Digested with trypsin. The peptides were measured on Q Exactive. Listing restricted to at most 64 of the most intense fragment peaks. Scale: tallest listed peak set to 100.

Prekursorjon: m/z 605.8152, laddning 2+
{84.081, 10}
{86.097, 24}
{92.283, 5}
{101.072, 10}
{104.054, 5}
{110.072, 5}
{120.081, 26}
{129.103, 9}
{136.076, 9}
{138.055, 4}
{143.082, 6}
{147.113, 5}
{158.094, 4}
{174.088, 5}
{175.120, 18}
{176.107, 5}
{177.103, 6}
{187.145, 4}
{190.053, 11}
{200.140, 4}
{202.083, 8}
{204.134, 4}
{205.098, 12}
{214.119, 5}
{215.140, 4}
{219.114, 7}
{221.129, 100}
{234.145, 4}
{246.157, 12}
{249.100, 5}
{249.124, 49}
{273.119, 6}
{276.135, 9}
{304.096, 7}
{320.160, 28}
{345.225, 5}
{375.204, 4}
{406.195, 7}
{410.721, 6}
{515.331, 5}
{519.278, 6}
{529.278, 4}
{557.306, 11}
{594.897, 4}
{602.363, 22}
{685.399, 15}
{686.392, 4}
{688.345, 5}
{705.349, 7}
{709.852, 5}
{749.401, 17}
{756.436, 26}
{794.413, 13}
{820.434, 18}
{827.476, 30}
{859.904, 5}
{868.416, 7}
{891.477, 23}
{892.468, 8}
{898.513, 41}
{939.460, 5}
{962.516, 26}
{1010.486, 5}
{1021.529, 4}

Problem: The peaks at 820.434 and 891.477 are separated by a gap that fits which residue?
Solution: A gap of 71.043 fits alanine (A), residue mass 71.037.

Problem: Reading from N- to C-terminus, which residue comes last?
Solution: It is arginine (R).

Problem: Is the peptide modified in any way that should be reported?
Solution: Yes, modified as follows: oxidation on M6.

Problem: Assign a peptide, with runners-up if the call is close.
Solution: TFAAAM(ox)SGLGIR (almost certain, 99%)

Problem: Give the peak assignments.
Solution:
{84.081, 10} [?]
{86.097, 24} [immonium L/I]
{92.283, 5} [?]
{101.072, 10} [?]
{104.054, 5} [immonium M]
{110.072, 5} [?]
{120.081, 26} [immonium F]
{129.103, 9} [?]
{136.076, 9} [?]
{138.055, 4} [?]
{143.082, 6} [int(AA)]
{147.113, 5} [?]
{158.094, 4} [y(1)-NH3]
{174.088, 5} [?]
{175.120, 18} [y(1)]
{176.107, 5} [?]
{177.103, 6} [?]
{187.145, 4} [?]
{190.053, 11} [?]
{200.140, 4} [?]
{202.083, 8} [?]
{204.134, 4} [?]
{205.098, 12} [?]
{214.119, 5} [int(AAA)]
{215.140, 4} [?]
{219.114, 7} [int(FA)]
{221.129, 100} [a(2)]
{234.145, 4} [?]
{246.157, 12} [?]
{249.100, 5} [?]
{249.124, 49} [b(2)]
{273.119, 6} [?]
{276.135, 9} [?]
{304.096, 7} [?]
{320.160, 28} [b(3)]
{345.225, 5} [y(3)]
{375.204, 4} [y(7)++]
{406.195, 7} [?]
{410.721, 6} [y(8)++]
{515.331, 5} [y(5)]
{519.278, 6} [?]
{529.278, 4} [?]
{557.306, 11} [?]
{594.897, 4} [?]
{602.363, 22} [y(6)]
{685.399, 15} [y(7)-CH4SO]
{686.392, 4} [?]
{688.345, 5} [?]
{705.349, 7} [?]
{709.852, 5} [?]
{749.401, 17} [y(7)]
{756.436, 26} [y(8)-CH4SO]
{794.413, 13} [?]
{820.434, 18} [y(8)]
{827.476, 30} [y(9)-CH4SO]
{859.904, 5} [?]
{868.416, 7} [?]
{891.477, 23} [y(9)]
{892.468, 8} [?]
{898.513, 41} [y(10)-CH4SO]
{939.460, 5} [?]
{962.516, 26} [y(10)]
{1010.486, 5} [?]
{1021.529, 4} [?]

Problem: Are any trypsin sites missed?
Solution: No missed sites.

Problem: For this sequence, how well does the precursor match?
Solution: -1.4 ppm, based on a calculated m/z of 605.8161.